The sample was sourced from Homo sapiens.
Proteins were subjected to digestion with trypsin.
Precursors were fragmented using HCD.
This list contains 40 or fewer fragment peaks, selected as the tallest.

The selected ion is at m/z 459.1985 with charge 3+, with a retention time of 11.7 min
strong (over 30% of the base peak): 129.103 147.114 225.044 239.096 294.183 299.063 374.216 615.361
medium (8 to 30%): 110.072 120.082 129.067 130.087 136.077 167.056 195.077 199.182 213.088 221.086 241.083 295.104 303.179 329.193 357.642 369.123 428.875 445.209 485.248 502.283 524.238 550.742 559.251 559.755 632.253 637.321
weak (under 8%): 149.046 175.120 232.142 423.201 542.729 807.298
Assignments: {"y1 +K": 147.11, "y2 +F": 294.18, "y4 +DD": 524.24, "y5 +L": 637.32, "y7²⁺ +DH": 445.21, "y9²⁺ +NN": 559.25, "y1-H2O": 129.10, "y1-NH3": 130.09, "y9-NH3²⁺": 550.74, "b2-H2O": 241.08, "immonium H": 110.07, "immonium F": 120.08, "y9²⁺ iso1": 559.76}
Assignment: EENNDHLDDFK (0.99)
PTMs: none; Precursor error: +3.5 ppm; Intensity explained: 42%; Cleavages seen: 6 of 10; From protein: Ubiquitin carboxyl-terminal hydrolase 8 (USP8, P40818); Residues: 895-905; Organism: Homo sapiens